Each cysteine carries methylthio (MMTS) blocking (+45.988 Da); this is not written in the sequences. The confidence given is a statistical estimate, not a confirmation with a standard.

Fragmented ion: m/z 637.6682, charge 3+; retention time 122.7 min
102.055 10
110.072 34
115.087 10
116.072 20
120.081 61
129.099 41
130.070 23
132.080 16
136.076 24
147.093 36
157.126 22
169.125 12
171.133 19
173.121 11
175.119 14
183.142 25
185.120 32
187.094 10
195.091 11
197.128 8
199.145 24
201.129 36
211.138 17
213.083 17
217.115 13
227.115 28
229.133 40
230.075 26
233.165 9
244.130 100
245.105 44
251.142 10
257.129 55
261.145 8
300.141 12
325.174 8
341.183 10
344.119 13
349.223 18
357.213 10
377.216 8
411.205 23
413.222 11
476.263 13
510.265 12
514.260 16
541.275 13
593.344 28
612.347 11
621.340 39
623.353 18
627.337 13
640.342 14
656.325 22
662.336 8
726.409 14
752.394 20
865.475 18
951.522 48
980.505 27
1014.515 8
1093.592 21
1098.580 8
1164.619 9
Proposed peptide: DNNILDKFPQVIHAMR [99%]
Mods: none
Molecular formula: C84H135N25O24S
Calculated mass: 1909.9833 Da
Precursor mass error: -0.3 ppm
Explained intensity: 21%
Bond coverage: 8 of 15
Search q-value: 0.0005
Order not shown by the fragments: D1-N2, I4-K7, P9-Q10, H13-M15
Annotation: {"110.072": "H immonium", "120.081": "F immonium", "175.119": "y1", "230.075": "b2", "344.119": "b3", "357.213": "int(LDK)", "476.263": "y8 2+", "514.260": "y4", "541.275": "y9-NH3 2+", "627.337": "y5", "726.409": "y6", "951.522": "y8", "1098.580": "y9"}

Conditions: The sample originates from Campylobacter jejuni subsp. jejuni 81116. Experimental condition: strain: 81116; genome: CP000814; material: cells; extract: periplasmic proteins (osmotic shock, TCA precipitation); medium: BHI with 5% fetal bovine serum; time: 16-18 h; setting: microaerobic, 37 °C. The proteins underwent trypsin digestion. The mass spectrometer was Q Exactive.